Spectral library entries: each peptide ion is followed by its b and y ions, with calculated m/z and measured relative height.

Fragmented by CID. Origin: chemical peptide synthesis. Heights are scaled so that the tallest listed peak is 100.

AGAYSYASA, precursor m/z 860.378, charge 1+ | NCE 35
684.299 / 100% <b7>, 771.331 / 75% <b8>
613.262 / 44% <b6>, 498.219 / 13% <y5>
661.283 / 13% <y6>, 450.198 / 12% <b5>
411.187 / 4% <y4>, 732.320 / 4% <y7>
363.166 / 3% <b4>, 789.341 / 3% <y8>

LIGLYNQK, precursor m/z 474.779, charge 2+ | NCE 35
722.383 / 100% <y6>, 227.175 / 20% <b2>
552.278 / 19% <y4>, 397.281 / 6% <b4>
284.197 / 4% <b3>, 389.214 / 4% <y3>
418.237 / 3% <y7++>, 665.362 / 3% <y5>
560.344 / 2% <b5>, 835.467 / 2% <y7>
361.695 / 1% <y6++>

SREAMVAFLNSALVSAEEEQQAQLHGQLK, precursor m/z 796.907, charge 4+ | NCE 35
897.953 / 100% <y16++>, 954.495 / 83% <y17++>
848.418 / 79% <y15++>, 1090.551 / 57% <y20++>
990.013 / 43% <y18++>, 745.366 / 34% <b7>
1033.529 / 31% <y19++>, 1082.023 / 31% <b20++>
769.384 / 30% <y13++>, 788.911 / 22% <b15++>
892.435 / 20% <b8>, 981.162 / 20% <y27+++>
639.319 / 17% <b12++>, 695.420 / 17% <y6>
503.263 / 12% <b9++>, 1005.519 / 12% <b9>
1147.093 / 11% <y21++>, 674.329 / 10% <b6>
704.863 / 10% <y12++>, 894.516 / 9% <y8>
446.721 / 8% <b8++>, 603.800 / 8% <b11++>
1013.505 / 7% <b28+++>, 575.261 / 6% <b5>
640.341 / 6% <y11++>, 660.345 / 6% <y18+++>
689.355 / 6% <y19+++>, 727.370 / 6% <y20+++>
814.087 / 6% <y22+++>, 953.472 / 6% <b18++>
447.761 / 5% <y8++>, 765.064 / 5% <y21+++>
824.430 / 5% <b16++>, 888.951 / 5% <b17++>
975.810 / 5% <b27+++>, 1220.627 / 5% <y22++>
565.948 / 4% <y15+++>, 582.336 / 4% <y5>
870.789 / 4% <y24+++>, 914.469 / 4% <y25+++>
1017.994 / 4% <b19++>, 1022.574 / 4% <y9>
373.183 / 3% <b3>, 445.277 / 3% <y4>
560.284 / 3% <b10++>, 914.117 / 3% <b25+++>
933.124 / 3% <b26+++>, 1119.562 / 3% <b10>
444.220 / 2% <b4>, 575.820 / 2% <y10++>
598.971 / 2% <y16+++>, 823.478 / 2% <y7>
244.140 / 1% <b2>, 804.902 / 1% <y14++>
1146.052 / 1% <b21++>

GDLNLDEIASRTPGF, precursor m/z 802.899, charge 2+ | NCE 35
1285.638 / 100% <b12>, 320.160 / 38% <y3>
735.378 / 28% <y7>, 1184.591 / 28% <b11>
664.341 / 24% <y6>, 421.208 / 17% <y4>
720.360 / 16% <b14++>, 577.309 / 14% <y5>
941.457 / 14% <b9>, 870.420 / 12% <b8>
1092.532 / 10% <y10>, 848.462 / 7% <y8>
757.336 / 6% <b7>, 977.505 / 6% <y9>
1028.490 / 6% <b10>, 628.294 / 4% <b6>
691.849 / 4% <b13++>, 513.267 / 3% <b5>
643.323 / 3% <b12++>, 1205.616 / 3% <y11>
592.799 / 2% <b11++>, 660.333 / 2% <y12++>
716.875 / 2% <y13++>, 774.389 / 1% <y14++>